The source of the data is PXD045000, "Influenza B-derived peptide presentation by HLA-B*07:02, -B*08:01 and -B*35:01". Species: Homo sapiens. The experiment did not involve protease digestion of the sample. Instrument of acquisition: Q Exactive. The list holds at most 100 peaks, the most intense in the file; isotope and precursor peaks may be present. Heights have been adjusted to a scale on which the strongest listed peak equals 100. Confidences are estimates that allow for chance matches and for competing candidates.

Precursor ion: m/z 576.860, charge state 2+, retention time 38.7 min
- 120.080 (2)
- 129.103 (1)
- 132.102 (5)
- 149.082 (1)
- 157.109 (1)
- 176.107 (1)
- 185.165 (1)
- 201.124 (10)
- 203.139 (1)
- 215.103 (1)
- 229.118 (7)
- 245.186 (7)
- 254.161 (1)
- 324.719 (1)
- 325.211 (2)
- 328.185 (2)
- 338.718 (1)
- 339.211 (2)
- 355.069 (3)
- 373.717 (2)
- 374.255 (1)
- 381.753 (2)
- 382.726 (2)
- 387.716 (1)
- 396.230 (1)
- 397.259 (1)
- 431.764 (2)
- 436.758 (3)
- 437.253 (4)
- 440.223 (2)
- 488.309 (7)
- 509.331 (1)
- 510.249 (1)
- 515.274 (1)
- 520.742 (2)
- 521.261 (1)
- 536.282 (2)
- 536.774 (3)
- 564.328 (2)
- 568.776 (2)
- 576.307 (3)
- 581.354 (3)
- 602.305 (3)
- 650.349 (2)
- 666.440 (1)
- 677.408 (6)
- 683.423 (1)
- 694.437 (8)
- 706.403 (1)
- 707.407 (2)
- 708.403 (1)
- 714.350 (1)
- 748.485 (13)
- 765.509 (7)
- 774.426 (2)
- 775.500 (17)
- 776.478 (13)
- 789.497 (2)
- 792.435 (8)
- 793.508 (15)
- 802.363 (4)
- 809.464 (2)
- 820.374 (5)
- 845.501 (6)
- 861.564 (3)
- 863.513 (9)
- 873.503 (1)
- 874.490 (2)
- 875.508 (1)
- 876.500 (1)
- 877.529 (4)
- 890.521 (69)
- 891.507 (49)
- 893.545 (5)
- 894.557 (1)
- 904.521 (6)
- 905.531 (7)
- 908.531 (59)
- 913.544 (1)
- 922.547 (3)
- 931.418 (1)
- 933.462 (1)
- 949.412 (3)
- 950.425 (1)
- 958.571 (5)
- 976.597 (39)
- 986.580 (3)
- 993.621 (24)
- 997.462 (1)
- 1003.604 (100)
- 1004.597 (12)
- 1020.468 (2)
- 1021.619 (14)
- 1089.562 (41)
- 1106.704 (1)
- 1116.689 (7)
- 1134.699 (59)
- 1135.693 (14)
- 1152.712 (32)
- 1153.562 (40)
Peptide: QPRKALVDIL (98%)
Formula: C52H93N15O14; Calculated monoisotopic mass: 1151.7026 Da; Backbone bonds with an ion: 5 of 9; Source protein: Myb-binding protein 1A (MYBBP1A, Q9BQG0); Position in protein: 176-185; Observed mass: 1151.705 Da; Order not fixed by the main ion series: Q1-A5
Fragment assignments:
1003.604: b(9)-H2O
890.521: b(8)-H2O
908.531: b(8)
891.507: b(8)-NH3
1152.712: parent
993.621: a(9)
775.500: b(7)-H2O
793.508: b(7)
1021.619: b(9)
776.478: b(7)-NH3
201.124: internal DI-CO
694.437: b(6)
765.509: a(7)
245.186: y(2)
229.118: internal DI
677.408: b(6)-NH3
132.102: y(1)
581.354: b(5)
328.185: internal LVD
339.211: b(6)-NH3++
564.328: b(5)-NH3
397.259: b(7)++
215.103: internal VD
666.440: a(6)
338.718: b(6)-H2O++
254.161: internal PR